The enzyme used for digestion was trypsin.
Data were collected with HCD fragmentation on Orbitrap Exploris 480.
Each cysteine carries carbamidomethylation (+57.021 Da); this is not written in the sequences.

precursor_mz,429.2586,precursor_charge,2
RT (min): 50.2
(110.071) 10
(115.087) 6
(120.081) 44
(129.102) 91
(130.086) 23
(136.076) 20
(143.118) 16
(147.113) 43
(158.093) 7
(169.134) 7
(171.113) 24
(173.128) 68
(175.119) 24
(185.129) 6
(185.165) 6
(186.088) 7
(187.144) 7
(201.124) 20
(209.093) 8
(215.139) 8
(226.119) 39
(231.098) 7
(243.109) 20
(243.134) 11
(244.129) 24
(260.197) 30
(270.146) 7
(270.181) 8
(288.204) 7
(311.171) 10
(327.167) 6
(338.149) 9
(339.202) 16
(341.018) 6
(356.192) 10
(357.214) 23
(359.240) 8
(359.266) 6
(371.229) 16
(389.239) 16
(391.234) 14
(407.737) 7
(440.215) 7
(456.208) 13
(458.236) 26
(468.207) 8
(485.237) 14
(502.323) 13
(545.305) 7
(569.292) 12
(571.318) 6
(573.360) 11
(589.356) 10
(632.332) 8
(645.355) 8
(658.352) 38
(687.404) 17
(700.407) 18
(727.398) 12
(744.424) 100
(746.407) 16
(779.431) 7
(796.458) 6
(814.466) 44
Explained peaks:
147.11 y1 +K
260.20 y2 +L
389.24 y3 +E
502.32 y4 +L
573.36 y5 +A
687.40 y6 +N
744.42 y7 +G
171.11 b2 +IG
356.19 b4 +NA
129.10 y1-H2O
130.09 y1-NH3
371.23 y3-H2O
727.40 y7-NH3
143.12 a2
243.11 internal-GNA
Interpretation: IGNALELK (confidence 0.99)
PTMs: none
Molecular formula: C38H68N10O12
Matched intensity: 39%
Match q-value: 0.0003
Precursor neutral mass: 856.503 Da
Stretches of unproven order: none